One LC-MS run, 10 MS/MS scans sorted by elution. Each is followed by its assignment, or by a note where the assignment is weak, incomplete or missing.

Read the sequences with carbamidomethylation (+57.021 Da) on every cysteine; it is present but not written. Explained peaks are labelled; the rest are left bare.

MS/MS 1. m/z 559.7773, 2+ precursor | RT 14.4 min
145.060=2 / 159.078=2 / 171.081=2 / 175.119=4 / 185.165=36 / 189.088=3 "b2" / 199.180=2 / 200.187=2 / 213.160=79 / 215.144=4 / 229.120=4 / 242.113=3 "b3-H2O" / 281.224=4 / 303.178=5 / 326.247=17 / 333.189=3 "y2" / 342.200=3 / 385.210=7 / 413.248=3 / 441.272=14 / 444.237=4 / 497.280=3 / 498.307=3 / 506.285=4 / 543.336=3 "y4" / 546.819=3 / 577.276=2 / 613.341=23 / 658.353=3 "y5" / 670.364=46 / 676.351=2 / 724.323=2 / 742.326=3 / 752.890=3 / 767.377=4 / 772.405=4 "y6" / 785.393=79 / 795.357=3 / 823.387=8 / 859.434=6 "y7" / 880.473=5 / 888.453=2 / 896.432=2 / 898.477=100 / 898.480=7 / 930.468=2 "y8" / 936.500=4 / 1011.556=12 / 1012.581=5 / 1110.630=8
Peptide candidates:
1. TSASNDPIWK: 0.90
Chemical formula: C49H75N13O17
Bond coverage: 6 of 9
Residues whose order the peaks leave open: T1-S2, P7-I8, W9-K10

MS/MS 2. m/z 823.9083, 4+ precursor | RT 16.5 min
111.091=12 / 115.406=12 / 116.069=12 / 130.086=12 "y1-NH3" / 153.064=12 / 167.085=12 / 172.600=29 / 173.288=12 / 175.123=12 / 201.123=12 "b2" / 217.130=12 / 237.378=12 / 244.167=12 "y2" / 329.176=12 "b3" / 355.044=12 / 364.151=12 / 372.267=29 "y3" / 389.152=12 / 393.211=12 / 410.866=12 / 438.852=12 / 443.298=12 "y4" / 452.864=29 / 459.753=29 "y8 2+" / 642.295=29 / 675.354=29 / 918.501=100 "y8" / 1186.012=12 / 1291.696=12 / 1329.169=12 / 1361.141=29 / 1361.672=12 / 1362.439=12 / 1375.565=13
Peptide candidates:
1. TVQPFPM(+15.99)GPHKM(+15.99)NLTGSEGAYVPYNTAKPK: 0.60

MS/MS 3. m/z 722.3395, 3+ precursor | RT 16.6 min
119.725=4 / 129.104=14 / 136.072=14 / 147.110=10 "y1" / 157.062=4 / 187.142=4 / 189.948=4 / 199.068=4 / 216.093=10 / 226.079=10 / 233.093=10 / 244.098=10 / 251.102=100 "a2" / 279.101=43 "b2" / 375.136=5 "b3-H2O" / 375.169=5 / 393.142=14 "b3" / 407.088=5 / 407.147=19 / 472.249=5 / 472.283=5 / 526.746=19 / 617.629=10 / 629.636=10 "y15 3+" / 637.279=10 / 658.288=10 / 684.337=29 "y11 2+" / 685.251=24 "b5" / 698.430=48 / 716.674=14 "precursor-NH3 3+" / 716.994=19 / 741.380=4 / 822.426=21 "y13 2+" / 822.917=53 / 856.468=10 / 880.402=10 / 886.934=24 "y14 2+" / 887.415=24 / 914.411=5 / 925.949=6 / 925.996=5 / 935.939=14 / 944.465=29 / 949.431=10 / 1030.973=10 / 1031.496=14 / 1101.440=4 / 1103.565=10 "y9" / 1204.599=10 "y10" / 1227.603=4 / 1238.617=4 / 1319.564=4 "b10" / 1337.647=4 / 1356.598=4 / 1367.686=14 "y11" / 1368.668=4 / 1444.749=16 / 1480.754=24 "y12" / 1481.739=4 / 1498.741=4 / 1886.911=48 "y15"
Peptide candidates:
1. DYNEYLYTKEGREDLEK: 0.99
Chemical formula: C95H141N23O35
Bond coverage: 9 of 16
Residues whose order the peaks leave open: D1-Y2, K9-E10, G11-E16

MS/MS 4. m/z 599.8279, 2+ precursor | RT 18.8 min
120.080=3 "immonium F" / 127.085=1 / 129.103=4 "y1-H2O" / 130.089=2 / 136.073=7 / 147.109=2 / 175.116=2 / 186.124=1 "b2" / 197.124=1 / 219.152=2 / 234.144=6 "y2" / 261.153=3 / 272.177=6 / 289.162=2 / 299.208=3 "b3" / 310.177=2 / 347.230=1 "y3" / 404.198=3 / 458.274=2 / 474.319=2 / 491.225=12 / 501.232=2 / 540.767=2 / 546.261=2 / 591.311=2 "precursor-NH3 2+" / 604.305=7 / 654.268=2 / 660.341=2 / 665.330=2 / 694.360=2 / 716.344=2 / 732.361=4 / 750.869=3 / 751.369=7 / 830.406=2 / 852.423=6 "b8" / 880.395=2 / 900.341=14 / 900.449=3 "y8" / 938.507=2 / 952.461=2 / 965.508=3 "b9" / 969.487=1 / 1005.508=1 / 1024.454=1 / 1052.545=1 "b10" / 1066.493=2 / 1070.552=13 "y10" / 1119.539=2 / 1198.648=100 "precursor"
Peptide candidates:
1. KGIFFSGDISK: 0.99
Chemical formula: C56H87N13O16
Bond coverage: 6 of 10
Residues whose order the peaks leave open: F4-D8

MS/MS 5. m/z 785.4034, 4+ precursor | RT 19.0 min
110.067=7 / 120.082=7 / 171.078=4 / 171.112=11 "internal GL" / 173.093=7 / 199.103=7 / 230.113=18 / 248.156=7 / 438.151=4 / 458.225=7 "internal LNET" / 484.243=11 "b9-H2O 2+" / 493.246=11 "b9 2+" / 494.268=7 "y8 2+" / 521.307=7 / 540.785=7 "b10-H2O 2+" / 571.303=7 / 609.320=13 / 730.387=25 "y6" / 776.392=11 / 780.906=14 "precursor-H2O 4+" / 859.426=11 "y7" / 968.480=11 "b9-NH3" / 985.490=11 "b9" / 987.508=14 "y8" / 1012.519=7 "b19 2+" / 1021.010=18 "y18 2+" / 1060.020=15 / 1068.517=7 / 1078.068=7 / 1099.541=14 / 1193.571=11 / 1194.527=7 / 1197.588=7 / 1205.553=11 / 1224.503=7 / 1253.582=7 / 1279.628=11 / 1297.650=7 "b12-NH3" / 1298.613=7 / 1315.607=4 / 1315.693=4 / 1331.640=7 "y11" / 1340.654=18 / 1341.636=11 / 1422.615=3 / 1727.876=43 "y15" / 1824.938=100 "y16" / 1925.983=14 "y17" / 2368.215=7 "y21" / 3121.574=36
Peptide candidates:
1. QGLNETKVDIDTPPVTVSEQKEDQLAQR: 0.90
Chemical formula: C132H220N38O50
Bond coverage: 11 of 27
Residues whose order the peaks leave open: Q1-K7, V8-D9, P14-V17, S18-E19, D23-R28

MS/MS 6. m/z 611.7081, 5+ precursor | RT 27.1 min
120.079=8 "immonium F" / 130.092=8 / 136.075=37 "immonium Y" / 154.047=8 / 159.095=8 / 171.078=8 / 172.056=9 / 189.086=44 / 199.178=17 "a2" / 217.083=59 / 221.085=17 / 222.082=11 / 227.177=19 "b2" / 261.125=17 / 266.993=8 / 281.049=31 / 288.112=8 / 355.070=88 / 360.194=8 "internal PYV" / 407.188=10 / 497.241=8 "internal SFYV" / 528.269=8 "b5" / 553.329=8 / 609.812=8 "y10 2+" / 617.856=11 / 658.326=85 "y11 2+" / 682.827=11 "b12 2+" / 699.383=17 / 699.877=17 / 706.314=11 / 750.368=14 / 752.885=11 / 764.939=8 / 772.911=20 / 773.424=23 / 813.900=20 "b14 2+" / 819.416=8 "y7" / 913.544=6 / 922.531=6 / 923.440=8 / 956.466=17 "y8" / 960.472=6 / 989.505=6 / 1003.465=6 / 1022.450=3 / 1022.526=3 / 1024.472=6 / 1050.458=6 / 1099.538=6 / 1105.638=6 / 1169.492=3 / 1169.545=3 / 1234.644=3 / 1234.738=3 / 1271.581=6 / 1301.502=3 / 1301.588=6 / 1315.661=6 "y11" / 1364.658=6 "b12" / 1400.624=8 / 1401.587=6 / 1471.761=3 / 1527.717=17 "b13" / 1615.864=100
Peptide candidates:
1. LIEGDKSSHYSFYVIPYVHLDESVEK: 0.90
Chemical formula: C141H208N32O44
Bond coverage: 9 of 25
Residues whose order the peaks leave open: E3-D5, K6-F12, Y17-V18, L20-K26

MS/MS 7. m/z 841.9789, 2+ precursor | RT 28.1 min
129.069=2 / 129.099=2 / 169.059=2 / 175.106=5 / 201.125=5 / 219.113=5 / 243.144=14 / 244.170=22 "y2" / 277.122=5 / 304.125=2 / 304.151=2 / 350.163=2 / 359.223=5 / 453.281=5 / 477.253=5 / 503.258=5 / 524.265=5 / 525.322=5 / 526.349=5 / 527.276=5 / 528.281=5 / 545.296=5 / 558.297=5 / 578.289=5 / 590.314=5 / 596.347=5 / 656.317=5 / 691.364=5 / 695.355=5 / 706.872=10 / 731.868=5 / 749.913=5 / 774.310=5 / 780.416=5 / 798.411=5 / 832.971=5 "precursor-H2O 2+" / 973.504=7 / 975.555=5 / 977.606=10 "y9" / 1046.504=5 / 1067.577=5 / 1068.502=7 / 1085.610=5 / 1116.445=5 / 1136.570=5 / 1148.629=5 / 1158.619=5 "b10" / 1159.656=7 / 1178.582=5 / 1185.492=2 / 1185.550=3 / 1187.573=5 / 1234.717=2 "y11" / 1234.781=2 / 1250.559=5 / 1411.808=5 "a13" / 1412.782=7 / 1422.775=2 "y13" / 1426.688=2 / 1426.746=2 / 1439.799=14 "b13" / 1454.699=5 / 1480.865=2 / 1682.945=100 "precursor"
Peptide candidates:
1. FLGMEKPELIPALPK: 0.90
Chemical formula: C80H131N17O20S
Bond coverage: 5 of 14
Residues whose order the peaks leave open: F1-L2, G3-M4, E5-K6, P7-I10, P11-L13, P14-K15

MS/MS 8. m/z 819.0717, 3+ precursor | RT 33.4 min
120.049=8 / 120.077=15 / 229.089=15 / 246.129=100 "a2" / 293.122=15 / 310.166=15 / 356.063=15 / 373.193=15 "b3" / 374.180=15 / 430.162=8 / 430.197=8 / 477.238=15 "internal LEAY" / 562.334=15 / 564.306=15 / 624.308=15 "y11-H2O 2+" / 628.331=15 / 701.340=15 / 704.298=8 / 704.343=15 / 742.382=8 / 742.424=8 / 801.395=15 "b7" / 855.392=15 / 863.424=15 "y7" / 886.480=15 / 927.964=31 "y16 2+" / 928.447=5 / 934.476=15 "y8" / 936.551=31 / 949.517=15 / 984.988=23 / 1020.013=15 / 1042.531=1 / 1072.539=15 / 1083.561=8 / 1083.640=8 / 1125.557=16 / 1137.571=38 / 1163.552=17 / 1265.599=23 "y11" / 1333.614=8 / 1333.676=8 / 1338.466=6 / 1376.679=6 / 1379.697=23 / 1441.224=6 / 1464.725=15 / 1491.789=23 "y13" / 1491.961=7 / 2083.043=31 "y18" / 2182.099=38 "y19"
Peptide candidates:
1. CLVDLEAYLIETTANEKESTR: 0.90
Chemical formula: C104H171N27O39S
Bond coverage: 8 of 20
Residues whose order the peaks leave open: C1-L2, D4-L5, E6-A7, E11-T13, N15-R21

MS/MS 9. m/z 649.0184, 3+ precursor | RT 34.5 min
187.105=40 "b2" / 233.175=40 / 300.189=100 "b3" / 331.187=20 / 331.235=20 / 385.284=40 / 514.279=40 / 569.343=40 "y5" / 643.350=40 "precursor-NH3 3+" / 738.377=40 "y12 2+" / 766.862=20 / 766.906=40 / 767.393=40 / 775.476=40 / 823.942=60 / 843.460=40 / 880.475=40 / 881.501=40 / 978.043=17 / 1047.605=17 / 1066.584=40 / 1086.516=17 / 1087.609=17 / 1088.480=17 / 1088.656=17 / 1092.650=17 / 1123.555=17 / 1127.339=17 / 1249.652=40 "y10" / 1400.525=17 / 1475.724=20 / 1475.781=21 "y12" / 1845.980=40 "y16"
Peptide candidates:
1. VSLLGPEYFQELIATHK: 0.90
Chemical formula: C91H141N21O26
Bond coverage: 6 of 16
Residues whose order the peaks leave open: L4-G5, P6-E7, Y8-L12, I13-K17

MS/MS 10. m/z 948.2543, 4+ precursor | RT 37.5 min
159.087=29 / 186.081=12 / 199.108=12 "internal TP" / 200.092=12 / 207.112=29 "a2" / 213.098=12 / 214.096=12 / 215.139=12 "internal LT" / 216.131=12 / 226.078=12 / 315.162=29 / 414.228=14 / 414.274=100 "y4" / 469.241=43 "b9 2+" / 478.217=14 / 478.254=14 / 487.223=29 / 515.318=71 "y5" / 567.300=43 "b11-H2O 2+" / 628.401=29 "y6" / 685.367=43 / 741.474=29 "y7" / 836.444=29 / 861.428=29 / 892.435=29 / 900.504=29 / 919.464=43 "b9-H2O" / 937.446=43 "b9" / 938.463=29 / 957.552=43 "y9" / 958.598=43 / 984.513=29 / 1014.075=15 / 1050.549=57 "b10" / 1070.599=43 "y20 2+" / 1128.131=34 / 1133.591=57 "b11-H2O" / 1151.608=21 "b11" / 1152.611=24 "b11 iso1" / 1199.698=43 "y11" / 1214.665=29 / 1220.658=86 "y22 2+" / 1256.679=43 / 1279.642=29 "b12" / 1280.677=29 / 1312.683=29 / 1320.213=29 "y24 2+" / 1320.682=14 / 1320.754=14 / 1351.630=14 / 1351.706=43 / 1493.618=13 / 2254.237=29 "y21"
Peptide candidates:
1. YADKSTGLTLTQAWNNANALDTKIELSELLTPGLK: 0.90
Chemical formula: C168H273N43O56
Bond coverage: 13 of 34
Residues whose order the peaks leave open: Y1-T9, N16-I24, E25-L26, S27-E28, P32-K35

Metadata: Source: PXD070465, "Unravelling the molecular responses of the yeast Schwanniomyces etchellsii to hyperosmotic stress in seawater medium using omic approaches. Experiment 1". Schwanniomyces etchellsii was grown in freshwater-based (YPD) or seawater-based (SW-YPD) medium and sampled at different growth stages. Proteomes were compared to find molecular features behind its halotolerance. Sample details: organism: Schwanniomyces etchellsii; strain: CECT 11406; material: yeast cells. Protease: trypsin. What were the spectra measured on? TripleTOF 6600+.